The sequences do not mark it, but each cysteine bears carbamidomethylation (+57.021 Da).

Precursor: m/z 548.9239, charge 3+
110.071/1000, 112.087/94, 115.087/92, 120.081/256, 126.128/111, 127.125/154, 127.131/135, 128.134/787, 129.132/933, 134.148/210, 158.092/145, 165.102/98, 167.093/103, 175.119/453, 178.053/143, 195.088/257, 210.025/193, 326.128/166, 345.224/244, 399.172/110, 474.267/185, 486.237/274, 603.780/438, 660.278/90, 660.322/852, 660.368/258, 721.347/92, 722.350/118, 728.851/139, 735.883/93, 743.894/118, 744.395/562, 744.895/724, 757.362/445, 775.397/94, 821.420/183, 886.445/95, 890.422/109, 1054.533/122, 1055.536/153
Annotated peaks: 175.12 = y1, 345.22 = y3, 474.27 = y4, 660.37 = y6, 775.40 = y7, 890.42 = y8, 603.78 = y10^2+, 660.32 = y11^2+, 728.85 = y12^2+, 486.24 = y12^3+, 757.36 = y13^2+, 326.13 = b3, 158.09 = y1-NH3, 167.09 = internal GH-CO, 195.09 = internal GH, 110.07 = immonium H, 112.09 = immonium R-NH3
Assignment: MGHLCRDDSVEGLR (near certain)
Modifications: only the fixed ones; Chemical formula: C65H109N23O23S2; Calculated mass: 1643.7508 Da; Error: -0.6 ppm; Explained intensity: 49%; Bond coverage: 10 of 13; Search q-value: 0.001; Protein: Vacuolar protein-sorting-associated protein 36 (Vps36, Q91XD6); Species: Mus musculus; Precursor neutral mass: 1643.750 Da

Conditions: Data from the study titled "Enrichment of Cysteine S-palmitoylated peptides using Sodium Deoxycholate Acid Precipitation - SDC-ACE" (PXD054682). The study covers Acyrthosiphon pisum and Mus musculus. Sample conditions: material: tissue membrane protein fraction (pooled TMT mix of six tissues); tmt channels: kidney, heart, brain, liver, brown adipose tissue, white adipose tissue (2 replicates each), tissue mixture; extract: SDC-ACE enriched de-palmitoylated peptides; method: TMTpro labelling, high pH RP fractionation, Orbitrap Exploris 480, HCD; fraction: high pH fraction 02. Digest: trypsin. Spectra were acquired by HCD fragmentation.